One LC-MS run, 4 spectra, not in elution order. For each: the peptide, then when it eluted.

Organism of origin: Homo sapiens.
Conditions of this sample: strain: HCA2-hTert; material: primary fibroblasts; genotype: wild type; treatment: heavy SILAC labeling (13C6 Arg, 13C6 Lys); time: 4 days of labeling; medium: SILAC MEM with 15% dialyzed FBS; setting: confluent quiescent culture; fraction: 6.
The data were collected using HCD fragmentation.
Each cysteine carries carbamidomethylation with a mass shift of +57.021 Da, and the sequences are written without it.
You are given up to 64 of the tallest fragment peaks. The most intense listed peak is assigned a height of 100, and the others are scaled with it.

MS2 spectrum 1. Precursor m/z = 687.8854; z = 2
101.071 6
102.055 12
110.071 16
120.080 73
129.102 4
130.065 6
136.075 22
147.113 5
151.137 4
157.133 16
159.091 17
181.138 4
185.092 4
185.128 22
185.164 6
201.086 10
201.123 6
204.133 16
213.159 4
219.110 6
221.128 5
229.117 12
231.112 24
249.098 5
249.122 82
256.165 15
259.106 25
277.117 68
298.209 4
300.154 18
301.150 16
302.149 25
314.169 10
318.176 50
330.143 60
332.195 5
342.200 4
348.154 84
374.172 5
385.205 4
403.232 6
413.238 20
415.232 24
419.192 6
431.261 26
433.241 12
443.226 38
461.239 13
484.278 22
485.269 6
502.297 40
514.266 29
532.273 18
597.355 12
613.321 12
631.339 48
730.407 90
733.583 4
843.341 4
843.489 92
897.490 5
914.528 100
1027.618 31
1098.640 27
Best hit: EFALAIVEALNGK [confident, 99%]
Assignments: 147.11 -> y1; 204.13 -> y2; 318.18 -> y3; 431.26 -> y4; 502.30 -> y5; 631.34 -> y6; 730.41 -> y7; 843.49 -> y8; 914.53 -> y9; 1027.62 -> y10; 1098.64 -> y11; 277.12 -> b2; 348.15 -> b3; 461.24 -> b4; 532.27 -> b5; 129.10 -> y1-H2O; 301.15 -> y3-NH3; 485.27 -> y5-NH3; 259.11 -> b2-H2O; 330.14 -> b3-H2O; 443.23 -> b4-H2O; 514.27 -> b5-H2O; 102.06 -> a1; 249.12 -> a2; 433.24 -> a4; 157.13 -> internal AL-CO; 185.13 -> internal AL; 185.16 -> internal IV-CO; 201.09 -> internal EA; 201.12 -> internal VE-CO; 213.16 -> internal IV; 219.11 -> internal FA; 229.12 -> internal VE; 256.17 -> internal ALA; 298.21 -> internal LAI; 300.15 -> internal VEA; 314.17 -> internal EAL; 332.20 -> internal FAL; 342.20 -> internal IVE; 403.23 -> internal FALA; 413.24 -> internal AIVE; 120.08 -> imm(F)
RT: 73.9 min

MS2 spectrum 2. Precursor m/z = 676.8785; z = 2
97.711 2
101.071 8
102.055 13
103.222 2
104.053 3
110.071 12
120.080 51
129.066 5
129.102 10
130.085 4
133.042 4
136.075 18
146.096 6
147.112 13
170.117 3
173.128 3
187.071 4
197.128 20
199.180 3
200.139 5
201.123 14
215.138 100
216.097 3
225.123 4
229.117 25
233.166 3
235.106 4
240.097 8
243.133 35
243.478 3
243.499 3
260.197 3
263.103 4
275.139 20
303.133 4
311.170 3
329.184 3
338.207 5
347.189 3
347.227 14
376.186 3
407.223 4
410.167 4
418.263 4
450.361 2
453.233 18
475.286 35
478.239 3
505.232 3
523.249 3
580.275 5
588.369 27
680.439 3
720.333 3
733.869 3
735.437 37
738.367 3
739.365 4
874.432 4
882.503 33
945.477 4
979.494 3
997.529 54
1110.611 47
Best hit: EIIDFFLGASLK [confident, 99%]
Assignments: 147.11 -> y1; 260.20 -> y2; 347.23 -> y3; 418.26 -> y4; 475.29 -> y5; 588.37 -> y6; 735.44 -> y7; 882.50 -> y8; 997.53 -> y9; 1110.61 -> y10; 243.13 -> b2; 129.10 -> y1-H2O; 130.09 -> y1-NH3; 225.12 -> b2-H2O; 338.21 -> b3-H2O; 453.23 -> b4-H2O; 102.06 -> a1; 215.14 -> a2; 101.07 -> internal GA-CO; 129.07 -> internal GA; 173.13 -> internal SL-CO; 201.12 -> internal SL; 216.10 -> internal GAS; 229.12 -> internal ID; 235.11 -> internal DF-CO; 263.10 -> internal DF; 376.19 -> internal IDF; 410.17 -> internal DFF; 120.08 -> imm(F)
RT: 76.8 min

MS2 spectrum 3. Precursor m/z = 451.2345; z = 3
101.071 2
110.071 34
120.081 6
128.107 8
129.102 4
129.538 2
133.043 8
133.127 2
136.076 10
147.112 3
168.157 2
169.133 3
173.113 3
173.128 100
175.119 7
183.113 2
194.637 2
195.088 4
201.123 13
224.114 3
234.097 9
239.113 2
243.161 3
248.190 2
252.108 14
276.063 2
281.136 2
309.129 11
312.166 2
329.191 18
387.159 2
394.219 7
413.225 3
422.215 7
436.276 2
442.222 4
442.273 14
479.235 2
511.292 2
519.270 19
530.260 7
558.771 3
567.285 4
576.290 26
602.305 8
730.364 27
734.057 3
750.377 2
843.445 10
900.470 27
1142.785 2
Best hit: SIGGHGLGACLGPR [confident, 99%]
Assignments: 175.12 -> y1; 329.19 -> y3; 442.27 -> y4; 602.31 -> y5; 730.36 -> y7; 843.45 -> y8; 900.47 -> y9; 519.27 -> y10++; 576.29 -> y12++; 201.12 -> b2; 750.38 -> b9; 312.17 -> y3-NH3; 442.22 -> y9-NH3++; 183.11 -> b2-H2O; 173.13 -> a2; 195.09 -> internal GH; 252.11 -> internal GGH; 309.13 -> internal GGHG; 110.07 -> imm(H); 133.04 -> imm(C(cam))
RT: 42.0 min

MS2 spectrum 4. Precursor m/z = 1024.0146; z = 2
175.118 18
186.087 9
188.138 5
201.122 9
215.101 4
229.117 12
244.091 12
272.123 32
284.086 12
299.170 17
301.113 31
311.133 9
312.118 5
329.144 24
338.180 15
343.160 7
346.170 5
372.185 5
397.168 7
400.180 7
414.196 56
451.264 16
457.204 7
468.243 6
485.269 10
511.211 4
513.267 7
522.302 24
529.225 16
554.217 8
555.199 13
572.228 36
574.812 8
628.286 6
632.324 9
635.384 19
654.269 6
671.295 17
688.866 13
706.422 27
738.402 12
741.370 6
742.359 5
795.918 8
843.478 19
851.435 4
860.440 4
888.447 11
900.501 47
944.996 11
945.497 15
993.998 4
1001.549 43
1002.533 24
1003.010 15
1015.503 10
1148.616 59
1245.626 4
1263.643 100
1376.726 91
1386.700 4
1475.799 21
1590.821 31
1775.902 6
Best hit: [+43.0058]-DLGQDVIDFTGHALALYR [confident, 99%]
Assignments: 175.12 -> y1; 338.18 -> y2; 451.26 -> y3; 522.30 -> y4; 635.38 -> y5; 706.42 -> y6; 843.48 -> y7; 900.50 -> y8; 1001.55 -> y9; 1148.62 -> y10; 574.81 -> y10++; 1263.64 -> y11; 632.32 -> y11++; 1376.73 -> y12; 688.87 -> y12++; 1475.80 -> y13; 738.40 -> y13++; 1590.82 -> y14; 795.92 -> y14++; 1775.90 -> y16; 888.45 -> y16++; 945.00 -> y17++; 272.12 -> b2; 329.14 -> b3; 457.20 -> b4; 572.23 -> b5; 671.30 -> b6; 1245.63 -> y11-H2O; 851.44 -> y15-NH3++; 311.13 -> b3-H2O; 554.22 -> b5-H2O; 555.20 -> b5-NH3; 654.27 -> b6-NH3; 1015.50 -> precursor-NH3++; 186.09 -> internal GQ; 201.12 -> internal ID-CO; 215.10 -> internal DV; 229.12 -> internal ID; 244.09 -> internal QD; 299.17 -> internal LGQ; 301.11 -> internal GQD; 343.16 -> internal QDV; 400.18 -> internal GQDV; 414.20 -> internal LGQD; 945.50 -> y17++ M+1
RT: 82.3 min